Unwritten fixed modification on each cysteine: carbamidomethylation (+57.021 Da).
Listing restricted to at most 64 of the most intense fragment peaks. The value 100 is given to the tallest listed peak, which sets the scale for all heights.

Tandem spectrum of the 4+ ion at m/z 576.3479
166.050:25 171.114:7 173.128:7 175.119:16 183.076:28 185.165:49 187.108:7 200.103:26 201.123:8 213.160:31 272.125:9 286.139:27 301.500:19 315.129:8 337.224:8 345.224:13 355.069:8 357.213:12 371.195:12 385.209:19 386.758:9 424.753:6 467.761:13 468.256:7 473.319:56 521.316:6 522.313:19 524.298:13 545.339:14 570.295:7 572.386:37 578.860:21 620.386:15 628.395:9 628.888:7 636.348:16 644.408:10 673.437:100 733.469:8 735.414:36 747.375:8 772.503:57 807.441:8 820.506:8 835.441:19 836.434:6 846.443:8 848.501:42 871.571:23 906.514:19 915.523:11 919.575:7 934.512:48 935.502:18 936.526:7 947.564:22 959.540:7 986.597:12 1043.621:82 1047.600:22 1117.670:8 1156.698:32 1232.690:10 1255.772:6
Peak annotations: 171.114 AV internal | 173.128 VT-CO internal | 183.076 b2-NH3 | 185.165 VI-CO internal | 200.103 b2 | 201.123 VT internal | 213.160 VI internal | 272.125 GDV internal | 286.139 IGD internal | 315.129 b3 | 337.224 y6++ | 357.213 VTVG internal | 371.195 GDVV internal | 385.209 VIGD internal | 386.758 y7++ | 467.761 b9++ | 468.256 DVRP internal | 473.319 y4 | 522.313 y10++ | 524.298 b10++ | 570.295 b5 | 572.386 y5 | 578.860 y11++ | 628.395 y12++ | 673.437 y6 | 747.375 b7-NH3 | 772.503 y7 | 807.441 a8 | 835.441 b8 | 871.571 y8 | 906.514 b18-H2O++ | 915.523 b18++ | 934.512 b9 | 986.597 y9 | 1043.621 y10 | 1047.600 b10 | 1156.698 y11 | 1255.772 y12
Ranked matches: {"AQDVRPPAVIVIGDVVTVGLRK": "99%"}
Chemical formula: C103H180N30O29 | Matched intensity: 72% | Backbone bonds with an ion: 14 of 21 | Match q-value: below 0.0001 | Stretches of unproven order: A1-Q2, V4-R5, P6-A8, G19-K22

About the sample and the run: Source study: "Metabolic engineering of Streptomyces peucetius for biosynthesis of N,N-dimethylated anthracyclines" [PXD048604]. The sample analysed here came from Streptomyces peucetius subsp. caesius. The protein sample was treated with trypsin for digestion. Instrument used: Q Exactive HF. Fragmentation used: HCD.